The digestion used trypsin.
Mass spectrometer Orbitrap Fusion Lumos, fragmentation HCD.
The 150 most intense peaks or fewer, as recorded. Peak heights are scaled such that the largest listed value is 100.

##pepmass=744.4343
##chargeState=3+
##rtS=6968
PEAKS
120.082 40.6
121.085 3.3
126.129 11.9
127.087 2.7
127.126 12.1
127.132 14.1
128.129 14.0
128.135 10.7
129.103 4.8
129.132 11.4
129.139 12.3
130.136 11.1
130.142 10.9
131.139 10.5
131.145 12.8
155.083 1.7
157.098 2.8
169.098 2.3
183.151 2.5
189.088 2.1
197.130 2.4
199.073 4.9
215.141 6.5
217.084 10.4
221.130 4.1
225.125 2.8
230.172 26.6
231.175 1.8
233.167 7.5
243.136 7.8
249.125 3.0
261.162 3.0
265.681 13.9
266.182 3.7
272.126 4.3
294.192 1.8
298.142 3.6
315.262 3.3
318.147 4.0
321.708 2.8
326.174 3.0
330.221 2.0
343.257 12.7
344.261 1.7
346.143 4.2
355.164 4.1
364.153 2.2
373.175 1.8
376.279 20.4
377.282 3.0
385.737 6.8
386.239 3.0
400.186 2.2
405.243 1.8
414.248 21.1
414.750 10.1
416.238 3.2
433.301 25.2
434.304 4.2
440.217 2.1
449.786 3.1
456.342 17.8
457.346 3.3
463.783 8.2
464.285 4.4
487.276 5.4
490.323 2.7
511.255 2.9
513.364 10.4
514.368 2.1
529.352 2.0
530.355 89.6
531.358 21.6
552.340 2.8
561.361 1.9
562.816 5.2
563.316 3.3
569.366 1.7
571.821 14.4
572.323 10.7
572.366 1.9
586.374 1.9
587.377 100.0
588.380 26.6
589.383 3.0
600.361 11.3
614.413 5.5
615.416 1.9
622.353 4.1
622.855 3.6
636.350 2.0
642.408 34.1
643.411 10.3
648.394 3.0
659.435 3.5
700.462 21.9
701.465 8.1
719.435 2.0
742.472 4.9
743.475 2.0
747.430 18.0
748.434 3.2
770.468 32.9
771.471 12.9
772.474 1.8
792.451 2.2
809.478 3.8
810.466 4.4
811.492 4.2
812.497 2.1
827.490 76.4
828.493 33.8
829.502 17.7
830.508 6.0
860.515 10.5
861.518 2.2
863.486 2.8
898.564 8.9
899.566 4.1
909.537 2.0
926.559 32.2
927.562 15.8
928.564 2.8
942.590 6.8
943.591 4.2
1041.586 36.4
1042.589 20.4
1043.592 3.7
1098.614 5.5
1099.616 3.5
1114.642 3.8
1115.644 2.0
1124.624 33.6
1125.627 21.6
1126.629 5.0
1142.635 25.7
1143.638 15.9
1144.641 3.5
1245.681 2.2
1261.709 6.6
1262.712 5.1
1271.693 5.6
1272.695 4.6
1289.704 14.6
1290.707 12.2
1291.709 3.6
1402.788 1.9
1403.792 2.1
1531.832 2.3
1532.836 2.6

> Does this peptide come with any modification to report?
Yes, specifically a TMT 6/10/11-plex tag on the N-terminus and a TMT 6/10/11-plex tag on K17.

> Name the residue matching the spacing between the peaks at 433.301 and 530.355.
Peak-to-peak difference 97.054; matches proline (P), residue mass 97.053.

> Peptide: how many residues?
17 residues in total.

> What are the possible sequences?
- (tmt)-LLGEQGVDTFIELGPGK(tmt) [0.99]

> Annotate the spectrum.
376.279 y1; 433.301 y2; 530.355 y3; 265.681 y3++; 587.377 y4; 294.192 y4++; 700.462 y5; 942.590 y7; 343.257 b1; 456.342 b2; 513.364 b3; 642.408 b4; 770.468 b5; 827.490 b6; 926.559 b7; 1041.586 b8; 1142.635 b9; 1289.704 b10; 1402.788 b11; 1531.832 b12; 569.366 y4-H2O; 811.492 y6-H2O; 809.478 b6-H2O; 810.466 b6-NH3; 909.537 b7-NH3; 1124.624 b9-H2O; 1271.693 b10-H2O; 315.262 a1; 614.413 a4; 742.472 a5; 898.564 a7; 1114.642 a9; 1261.709 a10; 127.087 internal GP-CO; 129.103 internal GV-CO; 155.083 internal GP; 157.098 internal GV; 189.088 internal DT-CO; 199.073 internal DT-H2O; 215.141 internal IE-CO; 217.084 internal DT; 221.130 internal TF-CO; 225.125 internal IE-H2O; 233.167 internal FI-CO; 243.136 internal IE; 249.125 internal TF; 261.162 internal FI; 272.126 internal GVD; 346.143 internal DTF-H2O; 364.153 internal DTF; 373.175 internal GVDT; 400.186 internal QGVD; 120.082 imm. F; 230.172 cleaved tag; 126.129 reporter; 127.126 reporter; 127.132 reporter; 128.129 reporter; 128.135 reporter; 129.132 reporter; 129.139 reporter; 130.136 reporter; 130.142 reporter; 131.139 reporter; 131.145 reporter; 121.085 imm. F M+1; 231.175 cleaved tag M+1; 266.182 y3++ M+1; 344.261 b1 M+1; 377.282 y1 M+1; 434.304 y2 M+1; 457.346 b2 M+1; 514.368 b3 M+1; 531.358 y3 M+1; 588.380 y4 M+1; 589.383 y4 M+2; 615.416 a4 M+1; 643.411 b4 M+1; 701.465 y5 M+1; 743.475 a5 M+1; 771.471 b5 M+1; 772.474 b5 M+2; 812.497 y6-H2O M+1; 828.493 b6 M+1; 829.502 b6 M+2; 830.508 b6 M+3; 899.566 a7 M+1; 927.562 b7 M+1; 928.564 b7 M+2; 943.591 y7 M+1; 1042.589 b8 M+1; 1043.592 b8 M+2; 1115.644 a9 M+1; 1125.627 b9-H2O M+1; 1126.629 b9-H2O M+2; 1143.638 b9 M+1; 1144.641 b9 M+2; 1262.712 a10 M+1; 1272.695 b10-H2O M+1; 1290.707 b10 M+1; 1291.709 b10 M+2; 1403.792 b11 M+1; 1532.836 b12 M+1

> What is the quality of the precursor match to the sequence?
The calculated m/z equals 744.4278; accordingly, the error equals +8.8 ppm.

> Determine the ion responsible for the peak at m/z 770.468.
The signal at m/z 770.468 corresponds to b5, namely the first 5 residues (LLGEQ), charge 1+.

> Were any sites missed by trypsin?
The peptide contains none.